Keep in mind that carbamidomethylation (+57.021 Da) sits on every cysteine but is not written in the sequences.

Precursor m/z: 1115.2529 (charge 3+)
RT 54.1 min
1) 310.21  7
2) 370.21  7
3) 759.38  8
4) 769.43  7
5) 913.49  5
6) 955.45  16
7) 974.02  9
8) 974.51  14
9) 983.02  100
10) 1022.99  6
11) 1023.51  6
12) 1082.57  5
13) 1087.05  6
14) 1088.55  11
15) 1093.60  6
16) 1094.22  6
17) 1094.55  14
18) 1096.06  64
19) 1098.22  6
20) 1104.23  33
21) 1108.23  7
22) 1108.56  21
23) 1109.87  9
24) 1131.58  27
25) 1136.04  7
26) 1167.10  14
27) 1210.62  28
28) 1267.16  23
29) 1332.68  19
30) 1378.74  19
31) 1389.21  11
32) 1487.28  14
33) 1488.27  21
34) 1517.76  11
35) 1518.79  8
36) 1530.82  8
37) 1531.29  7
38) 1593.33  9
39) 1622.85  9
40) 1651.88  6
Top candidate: (ac)-GALSPVLMLSAAPEPPPRPPPALSPPGSGPGSGSR
Reliability: very likely
Modifications: acetylation on the N-terminus | Elemental formula: C148H239N41O45S | Protein match: Tetratricopeptide repeat protein 9B (TTC9B, Q8N6N2) | Residues: 4-38 | Taxon: Homo sapiens | Precursor neutral mass: 3342.737 Da
Assigned peaks: 955.45: y11; 1517.76: y17; 759.38: y17++; 983.02: y21++; 1096.06: y23++; 1131.58: y24++; 1167.10: y25++; 1210.62: y26++; 1267.16: y27++; 1332.68: y28++; 1389.21: y29++; 1487.28: y31++; 1622.85: y34++; 974.02: y21-H2O++; 974.51: y21-NH3++; 1087.05: y23-H2O++; 310.21: internal PVL

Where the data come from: Species of origin: Homo sapiens. Enzyme: trypsin. Peptide fragmentation: HCD.